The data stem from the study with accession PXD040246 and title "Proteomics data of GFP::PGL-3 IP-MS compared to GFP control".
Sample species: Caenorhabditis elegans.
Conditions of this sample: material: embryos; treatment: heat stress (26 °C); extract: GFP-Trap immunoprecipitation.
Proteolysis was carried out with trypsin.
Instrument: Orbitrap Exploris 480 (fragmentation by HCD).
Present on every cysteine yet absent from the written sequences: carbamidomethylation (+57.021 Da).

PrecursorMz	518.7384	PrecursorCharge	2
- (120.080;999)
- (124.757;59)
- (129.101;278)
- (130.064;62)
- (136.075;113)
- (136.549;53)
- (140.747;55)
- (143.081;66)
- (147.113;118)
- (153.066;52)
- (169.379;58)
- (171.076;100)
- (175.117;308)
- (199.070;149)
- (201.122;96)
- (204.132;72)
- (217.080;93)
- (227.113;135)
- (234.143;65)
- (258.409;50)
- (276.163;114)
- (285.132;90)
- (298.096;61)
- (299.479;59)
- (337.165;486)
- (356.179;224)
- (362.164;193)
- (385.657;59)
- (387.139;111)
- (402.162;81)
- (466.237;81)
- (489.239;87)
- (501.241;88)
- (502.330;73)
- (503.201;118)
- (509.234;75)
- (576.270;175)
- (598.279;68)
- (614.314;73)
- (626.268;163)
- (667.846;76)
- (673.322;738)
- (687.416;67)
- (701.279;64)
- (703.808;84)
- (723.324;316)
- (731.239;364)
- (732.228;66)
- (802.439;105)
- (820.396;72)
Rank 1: ESFPSNAER - 0.99
Calculated monoisotopic mass: 1035.4621 Da | Mass error: +0.1 ppm | Cleavages seen: 5 of 8 | From protein: MAM domain-containing protein (mlt-9, Q9U3K3) | Protein's organism: Caenorhabditis elegans
Fragment annotation:
- (120.080;999) (imm. F)
- (124.757;59) (n/a)
- (129.101;278) (n/a)
- (130.064;62) (n/a)
- (136.075;113) (n/a)
- (136.549;53) (n/a)
- (140.747;55) (n/a)
- (143.081;66) (n/a)
- (147.113;118) (n/a)
- (153.066;52) (n/a)
- (169.379;58) (n/a)
- (171.076;100) (n/a)
- (175.117;308) (y1)
- (199.070;149) (b2-H2O)
- (201.122;96) (n/a)
- (204.132;72) (n/a)
- (217.080;93) (b2)
- (227.113;135) (n/a)
- (234.143;65) (n/a)
- (258.409;50) (n/a)
- (276.163;114) (n/a)
- (285.132;90) (n/a)
- (298.096;61) (n/a)
- (299.479;59) (n/a)
- (337.165;486) (y6++)
- (356.179;224) (n/a)
- (362.164;193) (n/a)
- (385.657;59) (n/a)
- (387.139;111) (n/a)
- (402.162;81) (SNAE internal)
- (466.237;81) (n/a)
- (489.239;87) (y4)
- (501.241;88) (n/a)
- (502.330;73) (n/a)
- (503.201;118) (n/a)
- (509.234;75) (n/a)
- (576.270;175) (y5)
- (598.279;68) (n/a)
- (614.314;73) (n/a)
- (626.268;163) (n/a)
- (667.846;76) (n/a)
- (673.322;738) (y6)
- (687.416;67) (n/a)
- (701.279;64) (n/a)
- (703.808;84) (n/a)
- (723.324;316) (n/a)
- (731.239;364) (n/a)
- (732.228;66) (n/a)
- (802.439;105) (n/a)
- (820.396;72) (y7)